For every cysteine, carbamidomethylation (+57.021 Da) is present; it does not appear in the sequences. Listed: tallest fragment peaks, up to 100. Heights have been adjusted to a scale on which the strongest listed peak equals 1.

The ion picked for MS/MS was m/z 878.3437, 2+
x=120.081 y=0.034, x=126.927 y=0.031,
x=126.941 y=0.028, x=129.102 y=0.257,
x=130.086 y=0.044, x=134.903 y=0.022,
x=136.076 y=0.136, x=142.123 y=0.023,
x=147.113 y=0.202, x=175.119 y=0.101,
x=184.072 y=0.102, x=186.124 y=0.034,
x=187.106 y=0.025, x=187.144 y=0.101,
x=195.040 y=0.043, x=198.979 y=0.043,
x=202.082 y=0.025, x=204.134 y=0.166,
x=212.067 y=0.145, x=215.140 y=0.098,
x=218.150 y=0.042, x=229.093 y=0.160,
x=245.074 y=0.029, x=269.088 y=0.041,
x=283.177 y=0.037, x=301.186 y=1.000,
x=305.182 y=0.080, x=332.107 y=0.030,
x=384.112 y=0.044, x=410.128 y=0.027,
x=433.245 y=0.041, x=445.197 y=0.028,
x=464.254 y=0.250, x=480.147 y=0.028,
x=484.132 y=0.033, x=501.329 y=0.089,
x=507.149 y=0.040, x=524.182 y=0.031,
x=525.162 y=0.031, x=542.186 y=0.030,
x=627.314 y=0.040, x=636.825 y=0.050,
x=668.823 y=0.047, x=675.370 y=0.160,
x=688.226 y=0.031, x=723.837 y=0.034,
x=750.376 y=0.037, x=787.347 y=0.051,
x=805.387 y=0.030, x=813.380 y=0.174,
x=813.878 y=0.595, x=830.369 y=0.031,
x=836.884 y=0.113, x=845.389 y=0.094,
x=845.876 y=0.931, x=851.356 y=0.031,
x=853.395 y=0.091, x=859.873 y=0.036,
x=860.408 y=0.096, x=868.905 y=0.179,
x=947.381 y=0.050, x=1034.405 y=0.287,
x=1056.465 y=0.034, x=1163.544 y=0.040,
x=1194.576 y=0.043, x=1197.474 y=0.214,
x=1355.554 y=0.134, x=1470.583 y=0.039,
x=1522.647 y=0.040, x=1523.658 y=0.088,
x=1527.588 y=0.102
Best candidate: NNGDGTYSCCYYPGK
Match probability: 99%
Lower-ranked matches: none
Theoretical neutral mass: 1754.6665 Da
Error: +3.6 ppm
Bonds covered: 12 of 14
Source protein: Filamin-A (Flna, A0A2B4S6V6)
Residues: 575-589
Residues the ladder does not order: G5-T6
Explained peaks: 147.113 = y1, 204.134 = y2, 301.186 = y3, 464.254 = y4, 627.314 = y5, 787.347 = y6, 947.381 = y7, 1034.405 = y8, 1197.474 = y9, 1355.554 = y11, 1470.583 = y12, 1527.588 = y13, 229.093 = b2, 129.102 = y1-H2O, 130.086 = y1-NH3, 186.124 = y2-H2O, 187.106 = y2-NH3, 283.177 = y3-H2O, 212.067 = b2-NH3, 269.088 = b3-NH3, 384.112 = b4-NH3, 542.186 = b6-NH3, 484.132 = internal-CCY, 136.076 = imm. Y

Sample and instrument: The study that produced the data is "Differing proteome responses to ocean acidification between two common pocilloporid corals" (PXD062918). Sample origin: Stylophora pistillata. The study asks how two pocilloporid corals, Stylophora pistillata and Pocillopora damicornis, adjust their proteomes to ocean acidification. Colonies were kept for about two months in seawater at control (~480 ppm), moderate (~940 ppm) or high (~2800 ppm) pCO2, and whole-body tissue was analysed by label-free quantitative proteomics with three or more replicates per species and treatment. Peptides were generated by digestion with trypsin. The spectra were recorded with HCD fragmentation.